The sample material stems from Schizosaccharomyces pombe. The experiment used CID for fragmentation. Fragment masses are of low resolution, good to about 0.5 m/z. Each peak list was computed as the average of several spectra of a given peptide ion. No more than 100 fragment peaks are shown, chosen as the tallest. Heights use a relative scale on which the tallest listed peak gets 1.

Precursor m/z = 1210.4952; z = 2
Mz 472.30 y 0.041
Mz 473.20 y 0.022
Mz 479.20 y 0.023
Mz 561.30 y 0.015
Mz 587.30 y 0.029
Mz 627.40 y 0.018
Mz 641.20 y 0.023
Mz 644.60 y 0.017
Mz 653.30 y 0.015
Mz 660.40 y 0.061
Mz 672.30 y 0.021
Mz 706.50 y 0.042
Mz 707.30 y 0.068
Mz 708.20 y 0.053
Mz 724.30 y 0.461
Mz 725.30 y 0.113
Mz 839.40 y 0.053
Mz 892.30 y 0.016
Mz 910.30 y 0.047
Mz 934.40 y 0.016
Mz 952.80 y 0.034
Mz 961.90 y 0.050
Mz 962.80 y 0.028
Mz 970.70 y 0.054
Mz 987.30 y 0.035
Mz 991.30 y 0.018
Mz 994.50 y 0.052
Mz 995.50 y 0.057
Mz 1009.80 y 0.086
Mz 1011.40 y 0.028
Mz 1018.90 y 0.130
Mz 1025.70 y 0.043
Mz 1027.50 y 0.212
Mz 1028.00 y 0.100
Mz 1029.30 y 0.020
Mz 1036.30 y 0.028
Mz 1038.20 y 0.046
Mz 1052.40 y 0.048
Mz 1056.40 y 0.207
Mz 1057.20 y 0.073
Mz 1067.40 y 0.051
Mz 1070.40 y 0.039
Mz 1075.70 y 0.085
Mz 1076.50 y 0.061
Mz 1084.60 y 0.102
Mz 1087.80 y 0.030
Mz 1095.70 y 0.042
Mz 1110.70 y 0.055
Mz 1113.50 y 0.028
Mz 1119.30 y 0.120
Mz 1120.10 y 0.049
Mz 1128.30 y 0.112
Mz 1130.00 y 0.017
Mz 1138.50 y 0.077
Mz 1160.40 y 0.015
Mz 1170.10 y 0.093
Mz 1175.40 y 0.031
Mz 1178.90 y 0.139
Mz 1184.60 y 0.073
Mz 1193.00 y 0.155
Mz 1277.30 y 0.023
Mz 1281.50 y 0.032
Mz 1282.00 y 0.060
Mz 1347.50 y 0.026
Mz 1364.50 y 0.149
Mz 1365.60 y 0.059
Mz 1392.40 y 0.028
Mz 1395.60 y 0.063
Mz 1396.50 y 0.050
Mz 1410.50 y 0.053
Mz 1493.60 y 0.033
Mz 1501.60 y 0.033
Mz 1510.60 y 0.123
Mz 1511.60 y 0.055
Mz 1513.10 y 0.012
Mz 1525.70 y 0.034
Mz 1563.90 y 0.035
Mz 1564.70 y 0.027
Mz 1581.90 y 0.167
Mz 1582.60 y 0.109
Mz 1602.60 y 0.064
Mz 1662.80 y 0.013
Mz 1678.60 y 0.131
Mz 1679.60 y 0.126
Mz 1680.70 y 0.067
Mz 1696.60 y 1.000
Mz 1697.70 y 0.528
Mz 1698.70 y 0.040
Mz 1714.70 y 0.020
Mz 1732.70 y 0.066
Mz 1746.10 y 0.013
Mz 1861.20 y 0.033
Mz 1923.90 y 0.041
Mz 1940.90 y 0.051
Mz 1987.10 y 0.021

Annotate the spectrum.
b16	1696.60
b16+i	1697.70
y6	724.30
b19^2	1027.50
b10	1056.40
y12	1364.50
b16-H2O	1678.60
b19-NH3^2 or b19-H2O^2	1018.90
b14	1510.60
y6+i	725.30
b20^2	1084.60
y10	1138.50
y6-NH3	707.30
b13	1395.60
y12+i	1365.60
b14+i	1511.60
y7	839.40
y19^2	1067.40
b13+i	1396.50
y8	910.30
y13	1501.60
b14-NH3	1493.60
y12-NH3	1347.50
b7-NH3	672.30
y15-NH3	1714.70

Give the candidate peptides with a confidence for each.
{"NGDESGEETHPELDADPM(ox)INSF": "secure, 99%"}

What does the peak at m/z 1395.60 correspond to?
m/z 1395.60 is b13: the first 13 residues (NGDESGEETHPEL), charge 1+.

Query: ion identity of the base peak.
The ion at m/z 1696.60 is b16, corresponding to the first 16 residues (NGDESGEETHPELDAD), charge 1+.

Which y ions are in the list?
y6, y7, y8, y10, y12, y13 and y19.

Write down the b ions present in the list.
b10, b13, b14, b16, b19 and b20.